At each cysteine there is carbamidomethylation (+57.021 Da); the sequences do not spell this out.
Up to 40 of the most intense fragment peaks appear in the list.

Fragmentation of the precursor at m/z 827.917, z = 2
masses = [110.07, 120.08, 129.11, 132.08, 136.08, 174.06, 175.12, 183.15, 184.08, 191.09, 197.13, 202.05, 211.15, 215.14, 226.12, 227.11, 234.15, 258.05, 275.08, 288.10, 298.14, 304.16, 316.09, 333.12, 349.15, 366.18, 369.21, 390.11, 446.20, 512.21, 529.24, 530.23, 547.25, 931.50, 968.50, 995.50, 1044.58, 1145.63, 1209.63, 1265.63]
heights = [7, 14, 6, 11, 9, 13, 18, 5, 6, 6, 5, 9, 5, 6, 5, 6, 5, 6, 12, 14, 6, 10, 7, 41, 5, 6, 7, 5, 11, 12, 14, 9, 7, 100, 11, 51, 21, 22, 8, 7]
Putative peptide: W[Dioxidation]NLTLPQM[Oxidation]ATLYR [tentative, 40%]
Measured neutral mass: 1653.819 Da
Ion assignments:
m/z 316.09: b2-NH3+
m/z 333.12: b2+
m/z 446.20: b3+
m/z 529.24: b4-H2O+
m/z 547.25: b4+
m/z 931.50: y8-CH4SO+
m/z 995.50: y8+
m/z 1044.58: y9-CH4SO+
m/z 1145.63: y10-CH4SO+
m/z 1209.63: y10+

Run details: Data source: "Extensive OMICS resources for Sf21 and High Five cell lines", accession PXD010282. Species in the dataset: Spodoptera frugiperda and Trichoplusia ni. Recorded for this sample: strain: Sf21; material: cells; extract: tryptic peptides, high pH reversed-phase prefractionated; method: MaxQuant Andromeda peak list, HCD FTMS. enzyme=trypsin. Charge deconvolution was applied to those fragments whose charge was readable.